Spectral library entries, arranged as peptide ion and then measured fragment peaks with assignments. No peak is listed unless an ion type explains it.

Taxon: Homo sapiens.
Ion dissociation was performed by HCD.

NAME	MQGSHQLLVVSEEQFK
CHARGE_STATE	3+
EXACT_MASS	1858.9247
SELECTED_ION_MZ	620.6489
m/z	intensidade	atribuição
147.113	3.8	y1+
171.149	7.4	int. VV-CO
185.165	3.4	int. LV-CO
187.107	4.4	int. VS
199.144	4.5	int. VV
213.160	2.8	int. LV
217.082	3.1	int. SE
243.080	6.7	b2-NH3+
260.106	14.4	b2+
294.181	8.2	y2+
335.144	4.2	b6++
391.684	3.0	b7++
405.216	4.1	y3-NH3+
410.178	6.0	int. QGSH
422.240	4.7	y3+
433.721	2.8	y7++
439.716	3.2	b8-NH3++
448.226	9.6	b8++
497.762	4.5	b9++
533.271	5.1	y4-H2O+
541.219	3.0	b5+
551.282	18.0	y4+
662.315	3.9	y5-H2O+
669.278	6.6	b6+
680.325	22.2	y5+
749.353	3.4	y6-H2O+
767.356	100.0	y6+
782.360	19.4	b7+
800.918	5.7	y14++
866.425	71.9	y7+
895.446	32.1	b8+
965.494	37.4	y8+
977.489	3.1	b9-NH3+
994.513	26.6	b9+
1078.576	8.3	y9+
1191.667	2.9	y10+
P(correct): 0.99

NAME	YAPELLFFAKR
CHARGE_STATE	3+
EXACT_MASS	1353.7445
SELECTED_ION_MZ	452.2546
m/z	intensidade	atribuição
102.055	2.0	immonium E
120.081	28.3	immonium F
136.076	100.0	immonium Y
141.102	3.0	int. AP-CO
169.097	2.3	int. AP
175.119	16.6	y1+
187.629	1.7	y3++
199.108	23.0	int. PE-CO
199.181	6.2	int. LL-CO
207.113	67.5	a2+
215.139	6.2	int. EL-CO
227.103	42.2	int. PE
227.175	4.1	int. LL
235.108	17.5	b2+
243.134	4.9	int. EL
261.163	4.7	y4++
298.139	2.4	int. APE
303.214	4.7	y2+
334.698	5.2	y5++
340.187	28.3	int. PEL
357.222	1.0	y3-NH3+
391.239	4.4	y6++
447.782	10.0	y7++
503.300	5.4	y8-H2O++
512.303	10.8	y8++
521.320	26.8	y4+
560.830	30.8	y9++
596.347	4.0	y10++
600.337	3.9	int. PELLF
668.388	43.0	y5+
781.473	29.2	y6+
877.522	2.1	y7-NH3+
894.557	30.2	y7+
1023.598	16.4	y8+
P(correct): 0.99

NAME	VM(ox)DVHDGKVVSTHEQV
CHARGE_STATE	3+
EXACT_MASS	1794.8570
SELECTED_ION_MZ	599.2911
m/z	intensidade	atribuição
101.070	21.3	immonium Q
102.054	38.4	immonium E
110.071	75.2	immonium H
183.113	43.8	b2-CH4SO+
228.134	34.2	y2-H2O+
229.117	26.9	y2-NH3+
246.145	24.0	y2+
247.111	55.6	b2+
362.136	44.8	b3+
449.706	78.7	b8++
499.243	44.1	b9++
512.243	41.7	y4+
577.960	34.7	precursor-CH4SO+++
668.330	50.0	y12++
700.323	67.3	y6+
775.381	61.5	y14++
799.396	100.0	y7+
848.900	70.8	y15++
P(correct): 0.99